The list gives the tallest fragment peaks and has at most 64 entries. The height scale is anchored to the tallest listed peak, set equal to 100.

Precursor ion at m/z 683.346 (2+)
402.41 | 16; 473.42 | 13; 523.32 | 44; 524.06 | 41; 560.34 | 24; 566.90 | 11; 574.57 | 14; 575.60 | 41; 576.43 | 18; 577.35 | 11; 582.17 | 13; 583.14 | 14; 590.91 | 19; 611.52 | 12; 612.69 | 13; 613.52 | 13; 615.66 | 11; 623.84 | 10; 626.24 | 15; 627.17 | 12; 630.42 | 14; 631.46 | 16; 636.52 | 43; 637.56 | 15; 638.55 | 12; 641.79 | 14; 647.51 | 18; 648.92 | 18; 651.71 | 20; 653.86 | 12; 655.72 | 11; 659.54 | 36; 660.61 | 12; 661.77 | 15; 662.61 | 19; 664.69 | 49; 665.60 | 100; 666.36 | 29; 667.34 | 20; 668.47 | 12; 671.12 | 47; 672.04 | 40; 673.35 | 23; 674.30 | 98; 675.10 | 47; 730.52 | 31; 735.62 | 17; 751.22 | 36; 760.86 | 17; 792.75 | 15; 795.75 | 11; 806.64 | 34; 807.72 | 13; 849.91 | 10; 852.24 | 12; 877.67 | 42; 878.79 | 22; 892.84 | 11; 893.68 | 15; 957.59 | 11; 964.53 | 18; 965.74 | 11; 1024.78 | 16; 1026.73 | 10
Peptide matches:
1) DPEFAAVYAGVAR [99%]
Modifications: none; Chemical formula: C62H92N16O19; Monoisotopic mass: 1364.6725 Da; Intensity explained: 29%; Order taken from the database: D1-E3, G10-R13
What each peak is:
402.41 | 16 "y4"; 473.42 | 13 "y5"; 523.32 | 44 "?"; 524.06 | 41 "?"; 560.34 | 24 "b5"; 566.90 | 11 "?"; 574.57 | 14 "?"; 575.60 | 41 "?"; 576.43 | 18 "?"; 577.35 | 11 "?"; 582.17 | 13 "?"; 583.14 | 14 "?"; 590.91 | 19 "?"; 611.52 | 12 "?"; 612.69 | 13 "?"; 613.52 | 13 "?"; 615.66 | 11 "?"; 623.84 | 10 "?"; 626.24 | 15 "?"; 627.17 | 12 "?"; 630.42 | 14 "?"; 631.46 | 16 "b6"; 636.52 | 43 "y6"; 637.56 | 15 "y6 M+1"; 638.55 | 12 "?"; 641.79 | 14 "?"; 647.51 | 18 "?"; 648.92 | 18 "?"; 651.71 | 20 "?"; 653.86 | 12 "?"; 655.72 | 11 "?"; 659.54 | 36 "?"; 660.61 | 12 "?"; 661.77 | 15 "?"; 662.61 | 19 "?"; 664.69 | 49 "?"; 665.60 | 100 "?"; 666.36 | 29 "?"; 667.34 | 20 "?"; 668.47 | 12 "?"; 671.12 | 47 "?"; 672.04 | 40 "?"; 673.35 | 23 "?"; 674.30 | 98 "precursor-H2O++"; 675.10 | 47 "?"; 730.52 | 31 "b7"; 735.62 | 17 "y7"; 751.22 | 36 "?"; 760.86 | 17 "?"; 792.75 | 15 "?"; 795.75 | 11 "?"; 806.64 | 34 "y8"; 807.72 | 13 "y8 M+1"; 849.91 | 10 "?"; 852.24 | 12 "?"; 877.67 | 42 "y9"; 878.79 | 22 "y9 M+1"; 892.84 | 11 "?"; 893.68 | 15 "?"; 957.59 | 11 "?"; 964.53 | 18 "b9"; 965.74 | 11 "?"; 1024.78 | 16 "y10"; 1026.73 | 10 "?"

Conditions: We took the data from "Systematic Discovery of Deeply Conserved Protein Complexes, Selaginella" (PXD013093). The sample comes from Selaginella moellendorffii. Recorded for this sample: run type: fraction series; material: green tissue; extract: native protein extract, size exclusion chromatography; fraction: SEC fraction 05. Cleavage enzyme: trypsin. Data acquired on Orbitrap Fusion Lumos. Expect fragment mass errors of up to 0.5 m/z.